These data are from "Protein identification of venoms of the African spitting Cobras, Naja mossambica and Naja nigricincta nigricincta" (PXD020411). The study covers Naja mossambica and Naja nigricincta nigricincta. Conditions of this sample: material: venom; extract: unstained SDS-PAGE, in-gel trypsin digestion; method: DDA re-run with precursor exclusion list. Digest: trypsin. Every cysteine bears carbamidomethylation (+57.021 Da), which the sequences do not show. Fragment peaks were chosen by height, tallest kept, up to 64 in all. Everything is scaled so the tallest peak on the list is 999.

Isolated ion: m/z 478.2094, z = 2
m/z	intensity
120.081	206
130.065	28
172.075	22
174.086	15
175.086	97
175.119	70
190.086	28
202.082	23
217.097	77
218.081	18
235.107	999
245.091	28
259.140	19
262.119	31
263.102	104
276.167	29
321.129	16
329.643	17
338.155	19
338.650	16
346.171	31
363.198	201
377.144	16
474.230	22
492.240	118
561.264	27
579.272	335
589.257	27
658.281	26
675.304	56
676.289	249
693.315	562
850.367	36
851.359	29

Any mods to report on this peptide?
Negative.

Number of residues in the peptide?
Number of residues: 8.

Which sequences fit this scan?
{"DFNSESTR": 0.99}

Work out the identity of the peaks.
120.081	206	F immonium
130.065	28	?
172.075	22	?
174.086	15	NS-CO internal
175.086	97	?
175.119	70	y1
190.086	28	?
202.082	23	NS internal
217.097	77	?
218.081	18	?
235.107	999	a2
245.091	28	b2-H2O
259.140	19	y2-NH3
262.119	31	FN internal
263.102	104	b2
276.167	29	y2
321.129	16	?
329.643	17	?
338.155	19	y6-H2O++
338.650	16	y6-NH3++
346.171	31	y3-NH3
363.198	201	y3
377.144	16	b3
474.230	22	y4-H2O
492.240	118	y4
561.264	27	y5-H2O
579.272	335	y5
589.257	27	?
658.281	26	?
675.304	56	y6-H2O
676.289	249	y6-NH3
693.315	562	y6
850.367	36	?
851.359	29	?

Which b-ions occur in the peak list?
b2 and b3.